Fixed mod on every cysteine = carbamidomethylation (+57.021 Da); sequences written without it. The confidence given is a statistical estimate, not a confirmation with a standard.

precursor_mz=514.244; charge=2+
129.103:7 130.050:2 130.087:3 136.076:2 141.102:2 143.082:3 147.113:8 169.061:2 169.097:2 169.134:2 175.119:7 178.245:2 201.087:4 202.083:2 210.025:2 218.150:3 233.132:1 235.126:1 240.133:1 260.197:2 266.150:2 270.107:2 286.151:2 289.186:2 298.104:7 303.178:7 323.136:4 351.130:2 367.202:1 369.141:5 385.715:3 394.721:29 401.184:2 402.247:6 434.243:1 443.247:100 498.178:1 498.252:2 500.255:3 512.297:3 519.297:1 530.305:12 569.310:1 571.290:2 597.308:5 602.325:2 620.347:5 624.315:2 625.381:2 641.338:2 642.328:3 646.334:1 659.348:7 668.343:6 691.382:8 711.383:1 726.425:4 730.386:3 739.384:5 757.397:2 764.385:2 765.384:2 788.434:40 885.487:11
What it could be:
#1 [Gln->pyro-Glu]-QGEAEQVQR (99%)
Explained intensity: 19%; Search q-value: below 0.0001; Precursor neutral mass: 1026.473 Da; Stretches of unproven order: Q1-G2
Peak annotations:
m/z 530.305: y4
m/z 659.348: y5
m/z 298.104: b3
m/z 303.178: y2
m/z 175.119: y1
m/z 402.247: y3
m/z 369.141: b4
m/z 512.297: y4-H2O
m/z 642.328: y5-NH3
m/z 730.386: y6
m/z 641.338: y5-H2O
m/z 169.061: b2
m/z 270.107: a3
m/z 351.130: b4-H2O
m/z 286.151: y2-NH3
Another precursor seems to contribute: AAPPATMVAAK (2+, m/z 514.29): b2 143.082, y1 147.113, y2 218.150, b3 240.133, y3 289.186, y5 519.297, y6 620.347, y7 691.382, b8 739.384, y8 788.434, y9 885.487

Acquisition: Species of origin: Moorella thermoacetica ATCC 39073. Experimental condition: strain: ATCC 39073. Proteins were subjected to digestion with trypsin. Peptides were fragmented with HCD and the spectra were recorded on Orbitrap Fusion Lumos.